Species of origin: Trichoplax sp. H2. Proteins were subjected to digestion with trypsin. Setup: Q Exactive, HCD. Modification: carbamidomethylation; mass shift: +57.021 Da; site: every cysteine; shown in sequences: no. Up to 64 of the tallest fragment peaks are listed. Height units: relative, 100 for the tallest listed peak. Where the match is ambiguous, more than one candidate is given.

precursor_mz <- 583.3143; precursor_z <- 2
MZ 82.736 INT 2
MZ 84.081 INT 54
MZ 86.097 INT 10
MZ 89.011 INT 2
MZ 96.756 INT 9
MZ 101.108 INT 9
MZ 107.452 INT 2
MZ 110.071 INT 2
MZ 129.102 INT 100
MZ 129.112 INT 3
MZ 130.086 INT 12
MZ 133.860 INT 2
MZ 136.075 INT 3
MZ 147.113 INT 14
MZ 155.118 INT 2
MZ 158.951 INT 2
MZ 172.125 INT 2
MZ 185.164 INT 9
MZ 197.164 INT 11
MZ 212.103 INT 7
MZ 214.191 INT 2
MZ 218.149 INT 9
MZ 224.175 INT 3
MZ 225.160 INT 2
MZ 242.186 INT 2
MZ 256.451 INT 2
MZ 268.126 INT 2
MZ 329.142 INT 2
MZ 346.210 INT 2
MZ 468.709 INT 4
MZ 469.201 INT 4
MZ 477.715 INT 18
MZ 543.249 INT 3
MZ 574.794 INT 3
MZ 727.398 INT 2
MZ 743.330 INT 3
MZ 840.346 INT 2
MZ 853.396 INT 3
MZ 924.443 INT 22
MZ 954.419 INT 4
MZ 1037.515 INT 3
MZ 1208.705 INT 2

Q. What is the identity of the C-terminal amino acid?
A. The residue is lysine (K).

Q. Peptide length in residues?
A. Number of residues: 11.

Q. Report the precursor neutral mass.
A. Computed: 1164.614 Da. Method: (m/z − 1.00728) × 2.

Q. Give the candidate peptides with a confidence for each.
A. {"KIAEQSYGAAK": "99%"}

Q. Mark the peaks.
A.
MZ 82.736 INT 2 unassigned
MZ 84.081 INT 54 Imm-K-NH3
MZ 86.097 INT 10 Imm-L/I
MZ 89.011 INT 2 unassigned
MZ 96.756 INT 9 unassigned
MZ 101.108 INT 9 a1
MZ 107.452 INT 2 unassigned
MZ 110.071 INT 2 unassigned
MZ 129.102 INT 100 y1-H2O
MZ 129.112 INT 3 unassigned
MZ 130.086 INT 12 y1-NH3
MZ 133.860 INT 2 unassigned
MZ 136.075 INT 3 Imm-Y
MZ 147.113 INT 14 y1
MZ 155.118 INT 2 unassigned
MZ 158.951 INT 2 unassigned
MZ 172.125 INT 2 unassigned
MZ 185.164 INT 9 unassigned
MZ 197.164 INT 11 unassigned
MZ 212.103 INT 7 unassigned
MZ 214.191 INT 2 a2
MZ 218.149 INT 9 y2
MZ 224.175 INT 3 b2-H2O
MZ 225.160 INT 2 b2-NH3
MZ 242.186 INT 2 b2
MZ 256.451 INT 2 unassigned
MZ 268.126 INT 2 unassigned
MZ 329.142 INT 2 unassigned
MZ 346.210 INT 2 y4
MZ 468.709 INT 4 unassigned
MZ 469.201 INT 4 unassigned
MZ 477.715 INT 18 unassigned
MZ 543.249 INT 3 unassigned
MZ 574.794 INT 3 p-NH3^2
MZ 727.398 INT 2 unassigned
MZ 743.330 INT 3 unassigned
MZ 840.346 INT 2 unassigned
MZ 853.396 INT 3 y8
MZ 924.443 INT 22 y9
MZ 954.419 INT 4 unassigned
MZ 1037.515 INT 3 y10
MZ 1208.705 INT 2 unassigned

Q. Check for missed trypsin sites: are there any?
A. n = 1; after K1.

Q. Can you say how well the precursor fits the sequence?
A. The error is +0.1 ppm relative to the theoretical m/z of 583.3142.

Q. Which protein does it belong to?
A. SH3 domain-containing protein (TRIADDRAFT_59503, B3S5L2, Trichoplax adhaerens), residues 53 to 63.